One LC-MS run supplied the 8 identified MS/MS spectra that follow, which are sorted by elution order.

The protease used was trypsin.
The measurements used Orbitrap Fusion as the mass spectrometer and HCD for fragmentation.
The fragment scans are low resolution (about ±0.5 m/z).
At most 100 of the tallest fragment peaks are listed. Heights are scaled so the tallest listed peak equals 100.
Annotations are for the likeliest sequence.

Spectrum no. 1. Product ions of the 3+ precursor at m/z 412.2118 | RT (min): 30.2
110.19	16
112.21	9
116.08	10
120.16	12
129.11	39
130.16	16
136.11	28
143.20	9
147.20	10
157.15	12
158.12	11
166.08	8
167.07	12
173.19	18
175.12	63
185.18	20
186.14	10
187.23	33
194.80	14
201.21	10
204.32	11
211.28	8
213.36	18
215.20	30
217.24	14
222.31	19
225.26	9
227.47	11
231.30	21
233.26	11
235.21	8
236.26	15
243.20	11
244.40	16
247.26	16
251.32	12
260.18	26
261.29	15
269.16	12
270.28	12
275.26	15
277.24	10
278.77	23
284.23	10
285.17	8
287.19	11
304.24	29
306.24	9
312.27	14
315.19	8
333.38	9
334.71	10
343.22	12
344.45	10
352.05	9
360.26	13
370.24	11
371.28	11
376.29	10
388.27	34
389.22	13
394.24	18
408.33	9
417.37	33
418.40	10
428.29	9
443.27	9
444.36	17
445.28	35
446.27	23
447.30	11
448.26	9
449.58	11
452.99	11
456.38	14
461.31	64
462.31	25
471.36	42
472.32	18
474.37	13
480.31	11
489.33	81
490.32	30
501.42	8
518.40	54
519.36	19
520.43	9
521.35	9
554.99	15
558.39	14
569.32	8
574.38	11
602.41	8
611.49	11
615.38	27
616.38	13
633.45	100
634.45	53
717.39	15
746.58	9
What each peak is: 175.12 is y1; 304.24 is y2; 417.37 is y3; 518.40 is y4; 633.45 is y5; 746.58 is y6; 260.18 is b2; 388.27 is b3; 489.33 is b4; 602.41 is b5; 717.39 is b6; 157.15 is y1-H2O; 243.20 is b2-NH3; 370.24 is b3-H2O; 129.11 is a1; 360.26 is a3; 418.40 is y3 M+1; 490.32 is b4 M+1; 519.36 is y4 M+1; 634.45 is y5 M+1
Proposed peptides:
- RCQTIDTLER	very likely, 90%

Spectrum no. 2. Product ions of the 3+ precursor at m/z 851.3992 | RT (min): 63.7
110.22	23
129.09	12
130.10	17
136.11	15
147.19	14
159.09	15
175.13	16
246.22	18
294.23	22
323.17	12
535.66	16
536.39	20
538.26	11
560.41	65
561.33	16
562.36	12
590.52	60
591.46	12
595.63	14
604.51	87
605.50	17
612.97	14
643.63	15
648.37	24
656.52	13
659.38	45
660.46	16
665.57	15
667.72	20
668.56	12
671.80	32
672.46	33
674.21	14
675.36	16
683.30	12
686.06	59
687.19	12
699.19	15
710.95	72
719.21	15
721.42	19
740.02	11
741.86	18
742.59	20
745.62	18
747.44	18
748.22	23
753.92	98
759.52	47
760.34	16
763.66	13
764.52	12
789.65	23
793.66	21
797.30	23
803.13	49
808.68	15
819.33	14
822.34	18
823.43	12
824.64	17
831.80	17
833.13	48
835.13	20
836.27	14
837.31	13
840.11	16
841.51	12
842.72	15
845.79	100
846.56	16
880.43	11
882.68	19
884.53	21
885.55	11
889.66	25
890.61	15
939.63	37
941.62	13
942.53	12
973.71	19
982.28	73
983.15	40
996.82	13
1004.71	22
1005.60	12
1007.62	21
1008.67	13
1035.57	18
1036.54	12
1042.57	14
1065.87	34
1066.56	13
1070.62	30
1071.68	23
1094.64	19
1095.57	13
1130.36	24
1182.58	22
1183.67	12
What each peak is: 147.19 is y1; 294.23 is y2; 538.26 is y4; 675.36 is y5; 1035.57 is y8; 1182.58 is y9; 741.86 is y11²⁺; 835.13 is y13²⁺; 1094.64 is y18²⁺; 648.37 is b6; 747.44 is b7; 884.53 is b8; 941.62 is b9; 1070.62 is b10; 604.51 is b11²⁺; 686.06 is b12²⁺; 759.52 is b13²⁺; 833.13 is b14²⁺; 882.68 is b15²⁺; 939.63 is b16²⁺; 672.46 is b17³⁺; 1065.87 is b18²⁺; 710.95 is b18³⁺; 1130.36 is b19²⁺; 753.92 is b19³⁺; 803.13 is b20³⁺; 845.79 is p-H2O³⁺; 110.22 is immonium H; 136.11 is immonium Y; 885.55 is b8 M+1; 1036.54 is y8 M+1; 1071.68 is b10 M+1; 1183.67 is y9 M+1
Proposed peptides:
- [Gln->pyro-Glu]-QPRPGEVHGEHYFFVNHDEFK	near certain, 99%
Formula: C118H158N32O33

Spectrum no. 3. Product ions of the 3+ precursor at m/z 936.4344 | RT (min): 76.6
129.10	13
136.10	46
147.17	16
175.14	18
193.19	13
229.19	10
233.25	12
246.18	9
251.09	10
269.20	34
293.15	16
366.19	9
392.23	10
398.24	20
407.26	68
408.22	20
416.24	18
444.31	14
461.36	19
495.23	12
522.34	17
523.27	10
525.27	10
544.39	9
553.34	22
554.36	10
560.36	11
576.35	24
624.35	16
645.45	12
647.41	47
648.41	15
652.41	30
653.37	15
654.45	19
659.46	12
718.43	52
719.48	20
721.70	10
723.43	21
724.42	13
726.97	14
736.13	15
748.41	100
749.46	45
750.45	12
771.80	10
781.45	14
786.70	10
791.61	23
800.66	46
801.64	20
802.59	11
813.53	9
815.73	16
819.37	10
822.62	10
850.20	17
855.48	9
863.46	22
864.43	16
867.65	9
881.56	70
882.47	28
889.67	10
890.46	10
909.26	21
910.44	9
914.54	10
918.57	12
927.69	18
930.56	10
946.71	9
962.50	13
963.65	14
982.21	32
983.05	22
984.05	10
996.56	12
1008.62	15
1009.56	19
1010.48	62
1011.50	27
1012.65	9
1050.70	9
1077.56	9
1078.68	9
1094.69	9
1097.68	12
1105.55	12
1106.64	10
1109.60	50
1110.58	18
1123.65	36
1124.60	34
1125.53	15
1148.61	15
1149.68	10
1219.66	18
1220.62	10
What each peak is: 175.14 is y1; 246.18 is y2; 461.36 is y4; 576.35 is y5; 647.41 is y6; 718.43 is y7; 881.56 is y8; 1010.48 is y9; 1109.60 is y10; 815.73 is y14²⁺; 366.19 is b3; 495.23 is b4; 781.45 is b7; 1077.56 is b10; 654.45 is b12²⁺; 736.13 is b13²⁺; 800.66 is b14²⁺; 850.20 is b15²⁺; 229.19 is y2-NH3; 444.31 is y4-NH3; 136.10 is immonium Y; 648.41 is y6 M+1; 719.48 is y7 M+1; 882.47 is y8 M+1; 1011.50 is y9 M+1; 1110.58 is y10 M+1
Proposed peptides:
- VCYETGKPAQTEYEVVEYAADNTAR	very likely, 90%

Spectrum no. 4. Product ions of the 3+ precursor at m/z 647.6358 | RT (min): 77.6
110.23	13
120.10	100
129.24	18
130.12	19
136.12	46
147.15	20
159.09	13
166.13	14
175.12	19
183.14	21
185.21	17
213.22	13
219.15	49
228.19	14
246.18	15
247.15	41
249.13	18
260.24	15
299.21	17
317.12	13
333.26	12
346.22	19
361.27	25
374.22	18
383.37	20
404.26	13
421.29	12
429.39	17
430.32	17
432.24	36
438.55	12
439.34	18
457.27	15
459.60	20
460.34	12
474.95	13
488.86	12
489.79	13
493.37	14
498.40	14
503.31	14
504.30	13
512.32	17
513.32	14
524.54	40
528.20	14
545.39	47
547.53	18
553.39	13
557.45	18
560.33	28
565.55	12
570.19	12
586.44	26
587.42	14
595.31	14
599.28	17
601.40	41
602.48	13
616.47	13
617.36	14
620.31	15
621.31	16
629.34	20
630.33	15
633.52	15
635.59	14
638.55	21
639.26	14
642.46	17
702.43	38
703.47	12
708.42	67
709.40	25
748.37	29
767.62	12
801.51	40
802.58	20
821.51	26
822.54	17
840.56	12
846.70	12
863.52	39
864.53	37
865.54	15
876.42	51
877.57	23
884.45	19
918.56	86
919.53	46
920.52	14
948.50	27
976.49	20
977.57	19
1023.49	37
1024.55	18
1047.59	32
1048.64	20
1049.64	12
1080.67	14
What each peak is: 175.12 is y1; 361.27 is y3; 432.24 is y4; 545.39 is y5; 708.42 is y6; 821.51 is y7; 918.56 is y8; 457.27 is b4; 620.31 is b5; 748.37 is b6; 876.42 is b7; 1023.49 is b8; 512.32 is b8²⁺; 617.36 is b10²⁺; 110.23 is immonium H; 120.10 is immonium F; 136.12 is immonium Y; 709.40 is y6 M+1; 822.54 is y7 M+1; 877.57 is b7 M+1; 919.53 is y8 M+1; 1024.55 is b8 M+1
Proposed peptides:
- TCDHYQQFPLYLAGER	very likely, 90%

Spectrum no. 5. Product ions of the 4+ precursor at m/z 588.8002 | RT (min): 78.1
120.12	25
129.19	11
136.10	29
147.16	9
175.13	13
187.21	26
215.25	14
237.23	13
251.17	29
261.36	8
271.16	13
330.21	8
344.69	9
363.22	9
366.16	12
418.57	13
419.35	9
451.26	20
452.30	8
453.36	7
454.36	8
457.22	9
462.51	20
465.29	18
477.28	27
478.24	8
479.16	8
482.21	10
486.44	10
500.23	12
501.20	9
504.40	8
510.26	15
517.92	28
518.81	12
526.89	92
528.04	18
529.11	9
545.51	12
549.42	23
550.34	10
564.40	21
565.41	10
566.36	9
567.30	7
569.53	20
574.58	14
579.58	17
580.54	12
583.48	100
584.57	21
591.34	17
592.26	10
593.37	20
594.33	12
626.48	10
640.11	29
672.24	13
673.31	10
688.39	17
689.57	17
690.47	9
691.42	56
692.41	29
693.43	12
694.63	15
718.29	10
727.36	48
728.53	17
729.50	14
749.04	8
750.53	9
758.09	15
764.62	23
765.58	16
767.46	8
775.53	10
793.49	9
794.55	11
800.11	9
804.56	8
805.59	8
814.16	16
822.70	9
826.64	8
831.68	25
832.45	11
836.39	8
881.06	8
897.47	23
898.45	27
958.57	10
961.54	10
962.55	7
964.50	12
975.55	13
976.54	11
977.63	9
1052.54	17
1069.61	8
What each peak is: 175.13 is y1; 363.22 is y3; 477.28 is y4; 691.42 is y6; 804.56 is y7; 975.55 is y9; 836.39 is b7; 1052.54 is b9; 526.89 is b9²⁺; 583.48 is b10²⁺; 640.11 is b11²⁺; 689.57 is b12²⁺; 831.68 is b15²⁺; 129.19 is a1; 478.24 is y4 M+1; 692.41 is y6 M+1
Proposed peptides:
- RHNNQGESELIVGNLTLNMGR	near certain, 99%
Formula: C96H162N34O33S

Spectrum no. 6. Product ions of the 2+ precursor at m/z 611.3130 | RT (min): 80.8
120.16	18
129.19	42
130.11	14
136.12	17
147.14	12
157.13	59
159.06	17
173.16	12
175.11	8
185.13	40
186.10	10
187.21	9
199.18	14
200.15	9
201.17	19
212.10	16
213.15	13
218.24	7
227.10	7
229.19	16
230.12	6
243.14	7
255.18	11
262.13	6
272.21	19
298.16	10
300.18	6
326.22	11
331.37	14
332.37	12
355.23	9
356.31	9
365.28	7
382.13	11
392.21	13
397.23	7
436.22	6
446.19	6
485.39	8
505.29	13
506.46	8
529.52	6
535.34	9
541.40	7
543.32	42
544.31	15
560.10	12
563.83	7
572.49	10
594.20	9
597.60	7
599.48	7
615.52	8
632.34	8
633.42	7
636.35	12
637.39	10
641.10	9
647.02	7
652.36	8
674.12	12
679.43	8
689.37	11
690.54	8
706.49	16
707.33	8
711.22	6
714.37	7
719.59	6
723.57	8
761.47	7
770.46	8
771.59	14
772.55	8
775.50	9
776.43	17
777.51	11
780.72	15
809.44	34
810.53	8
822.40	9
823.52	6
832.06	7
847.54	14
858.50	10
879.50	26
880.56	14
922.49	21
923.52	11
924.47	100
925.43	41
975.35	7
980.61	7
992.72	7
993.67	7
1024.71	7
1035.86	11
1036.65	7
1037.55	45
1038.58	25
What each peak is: 147.14 is y1; 218.24 is y2; 331.37 is y3; 446.19 is y4; 543.32 is y5; 272.21 is y5²⁺; 706.49 is y6; 809.44 is y7; 924.47 is y8; 1037.55 is y9; 185.13 is b2; 298.16 is b3; 679.43 is b6; 776.43 is b7; 129.19 is y1-H2O; 201.17 is y2-NH3; 689.37 is y6-NH3; 157.13 is a2; 136.12 is immonium Y; 544.31 is y5 M+1; 707.33 is y6 M+1; 777.51 is b7 M+1; 810.53 is y7 M+1; 925.43 is y8 M+1; 1038.58 is y9 M+1
Proposed peptides:
- ALIDCYPDIAK	very likely, 90%

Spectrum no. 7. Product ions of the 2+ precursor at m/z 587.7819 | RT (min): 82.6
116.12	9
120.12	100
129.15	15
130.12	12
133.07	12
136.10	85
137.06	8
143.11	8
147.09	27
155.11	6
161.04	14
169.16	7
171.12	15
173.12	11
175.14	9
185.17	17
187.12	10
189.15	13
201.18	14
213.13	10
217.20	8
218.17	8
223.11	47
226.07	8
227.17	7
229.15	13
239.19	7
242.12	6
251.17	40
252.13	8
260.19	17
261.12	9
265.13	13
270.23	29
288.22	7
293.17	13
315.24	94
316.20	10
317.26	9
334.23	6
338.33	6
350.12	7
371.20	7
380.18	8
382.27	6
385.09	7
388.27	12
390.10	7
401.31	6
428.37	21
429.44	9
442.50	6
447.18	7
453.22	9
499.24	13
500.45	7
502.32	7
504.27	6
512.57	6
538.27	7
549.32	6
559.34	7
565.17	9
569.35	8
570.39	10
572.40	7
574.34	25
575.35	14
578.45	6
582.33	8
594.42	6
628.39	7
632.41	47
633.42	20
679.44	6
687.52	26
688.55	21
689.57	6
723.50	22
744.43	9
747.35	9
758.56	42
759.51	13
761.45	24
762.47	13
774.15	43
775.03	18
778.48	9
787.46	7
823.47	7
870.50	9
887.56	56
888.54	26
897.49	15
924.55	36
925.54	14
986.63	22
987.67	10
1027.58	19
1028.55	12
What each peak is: 147.09 is y1; 218.17 is y2; 315.24 is y3; 428.37 is y4; 288.22 is y5²⁺; 632.41 is y6; 761.45 is y7; 924.55 is y8; 1027.58 is y9; 251.17 is b2; 747.35 is b6; 129.15 is y1-H2O; 201.18 is y2-NH3; 744.43 is y7-NH3; 582.33 is b5-H2O; 223.11 is a2; 136.10 is immonium Y; 633.42 is y6 M+1; 762.47 is y7 M+1; 925.54 is y8 M+1
Proposed peptides:
- FCYEGFLPAK	very likely, 90%

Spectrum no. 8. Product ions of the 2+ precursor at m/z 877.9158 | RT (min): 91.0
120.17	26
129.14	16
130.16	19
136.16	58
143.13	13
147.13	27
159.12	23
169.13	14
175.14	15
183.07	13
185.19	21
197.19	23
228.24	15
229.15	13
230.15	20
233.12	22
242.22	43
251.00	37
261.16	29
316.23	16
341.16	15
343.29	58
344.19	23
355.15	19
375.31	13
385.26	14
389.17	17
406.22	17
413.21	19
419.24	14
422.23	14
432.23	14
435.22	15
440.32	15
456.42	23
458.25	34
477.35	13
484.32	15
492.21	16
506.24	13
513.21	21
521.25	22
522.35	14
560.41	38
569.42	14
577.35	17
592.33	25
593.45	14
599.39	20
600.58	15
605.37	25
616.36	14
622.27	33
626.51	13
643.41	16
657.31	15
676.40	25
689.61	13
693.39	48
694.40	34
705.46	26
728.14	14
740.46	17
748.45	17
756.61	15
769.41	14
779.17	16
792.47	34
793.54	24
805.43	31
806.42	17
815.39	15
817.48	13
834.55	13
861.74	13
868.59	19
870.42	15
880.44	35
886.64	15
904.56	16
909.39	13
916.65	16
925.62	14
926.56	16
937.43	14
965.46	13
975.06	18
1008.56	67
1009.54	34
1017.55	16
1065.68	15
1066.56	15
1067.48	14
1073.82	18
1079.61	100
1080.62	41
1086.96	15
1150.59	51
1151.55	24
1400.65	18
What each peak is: 175.14 is y1; 406.22 is y3; 521.25 is y4; 622.27 is y5; 693.39 is y6; 792.47 is y7; 1008.56 is y9; 1079.61 is y10; 1150.59 is y11; 1400.65 is y13; 143.13 is b2; 242.22 is b3; 458.25 is b5; 605.37 is b6; 676.40 is b7; 440.32 is b5-H2O; 577.35 is a6; 120.17 is immonium F; 1009.54 is y9 M+1; 1080.62 is y10 M+1; 1151.55 is y11 M+1
Proposed peptides:
- AAVLCFAAESVATDCQR	very likely, 90%